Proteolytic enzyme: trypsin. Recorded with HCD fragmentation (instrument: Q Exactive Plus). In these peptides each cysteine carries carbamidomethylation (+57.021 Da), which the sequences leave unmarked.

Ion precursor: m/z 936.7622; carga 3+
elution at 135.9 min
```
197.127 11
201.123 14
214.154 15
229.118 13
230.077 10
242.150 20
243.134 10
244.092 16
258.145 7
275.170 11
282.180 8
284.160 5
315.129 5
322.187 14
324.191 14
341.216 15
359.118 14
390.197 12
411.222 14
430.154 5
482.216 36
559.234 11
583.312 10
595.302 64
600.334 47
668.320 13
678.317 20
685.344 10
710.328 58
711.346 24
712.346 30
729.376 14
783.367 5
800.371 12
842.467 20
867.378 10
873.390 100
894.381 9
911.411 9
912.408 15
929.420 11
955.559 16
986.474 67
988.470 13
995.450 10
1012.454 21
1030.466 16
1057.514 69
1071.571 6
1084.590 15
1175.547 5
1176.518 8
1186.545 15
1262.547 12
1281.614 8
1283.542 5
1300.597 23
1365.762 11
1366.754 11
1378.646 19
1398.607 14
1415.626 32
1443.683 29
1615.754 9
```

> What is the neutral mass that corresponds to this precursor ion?
2807.265 Da [(m/z − 1.00728) × 3].

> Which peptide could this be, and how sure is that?
QLVENTDETYSIDNEALYDICFR (0.99)

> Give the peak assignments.
201.123 -> int. SI | 214.154 -> a2 | 229.118 -> int. VE | 230.077 -> int. DN | 242.150 -> b2 | 244.092 -> int. EN | 315.129 -> int. NEA | 322.187 -> y2 | 324.191 -> b3-NH3 | 341.216 -> b3 | 359.118 -> int. DNE | 430.154 -> int. DNEA | 482.216 -> y3 | 595.302 -> y4 | 668.320 -> b6-NH3 | 685.344 -> b6 | 710.328 -> y5 | 800.371 -> b7 | 873.390 -> y6 | 911.411 -> b8-H2O | 929.420 -> b8 | 986.474 -> y7 | 1012.454 -> b9-H2O | 1030.466 -> b9 | 1057.514 -> y8 | 1186.545 -> y9 | 1262.547 -> b11-H2O | 1300.597 -> y10 | 1398.607 -> y11-NH3 | 1415.626 -> y11